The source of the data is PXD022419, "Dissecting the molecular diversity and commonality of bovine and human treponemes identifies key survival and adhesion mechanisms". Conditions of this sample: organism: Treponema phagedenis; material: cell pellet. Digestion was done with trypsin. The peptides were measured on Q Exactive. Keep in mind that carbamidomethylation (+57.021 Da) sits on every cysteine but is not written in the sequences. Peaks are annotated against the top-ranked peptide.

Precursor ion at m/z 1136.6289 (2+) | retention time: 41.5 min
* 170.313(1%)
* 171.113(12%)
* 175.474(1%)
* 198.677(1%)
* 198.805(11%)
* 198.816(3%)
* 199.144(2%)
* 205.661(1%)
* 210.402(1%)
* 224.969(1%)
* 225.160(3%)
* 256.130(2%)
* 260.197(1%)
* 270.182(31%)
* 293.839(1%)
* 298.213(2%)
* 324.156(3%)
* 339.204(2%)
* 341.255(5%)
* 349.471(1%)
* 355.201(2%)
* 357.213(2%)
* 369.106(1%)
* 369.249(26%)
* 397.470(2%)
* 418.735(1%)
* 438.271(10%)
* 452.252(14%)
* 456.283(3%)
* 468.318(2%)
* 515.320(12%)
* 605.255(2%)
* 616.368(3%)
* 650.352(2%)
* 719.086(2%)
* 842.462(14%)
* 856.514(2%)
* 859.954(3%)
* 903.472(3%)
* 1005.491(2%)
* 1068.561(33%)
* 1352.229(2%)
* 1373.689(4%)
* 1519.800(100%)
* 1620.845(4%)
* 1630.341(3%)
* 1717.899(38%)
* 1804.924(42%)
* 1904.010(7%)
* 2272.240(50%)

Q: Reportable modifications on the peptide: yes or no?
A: No, there is none to report.

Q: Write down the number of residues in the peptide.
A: The peptide is 22 residues long.

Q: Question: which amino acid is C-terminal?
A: Lysine, written K.

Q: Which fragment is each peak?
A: 260.197 (y2) | 515.320 (y5) | 616.368 (y6) | 842.462 (y8) | 1068.561 (y10) | 1519.800 (y14) | 1620.845 (y15) | 1717.899 (y16) | 1804.924 (y17) | 1904.010 (y18) | 171.113 (b2) | 270.182 (b3) | 369.249 (b4) | 468.318 (b5) | 341.255 (a4) | 2272.240 (parent) | 199.144 (internal-VV) | 256.130 (internal-PSA) | 298.213 (internal-VVV) | 324.156 (internal-PPE) | 355.201 (internal-PEK) | 452.252 (internal-PPEK) | 650.352 (internal-PTPPEK)

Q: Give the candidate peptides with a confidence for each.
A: VAVVVSPTPPEKPEPETPSAIK
How sure: 99%

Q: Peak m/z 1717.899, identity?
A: Peak m/z 1717.899 -> y16: the last 16 residues (PTPPEKPEPETPSAIK), charge 1+.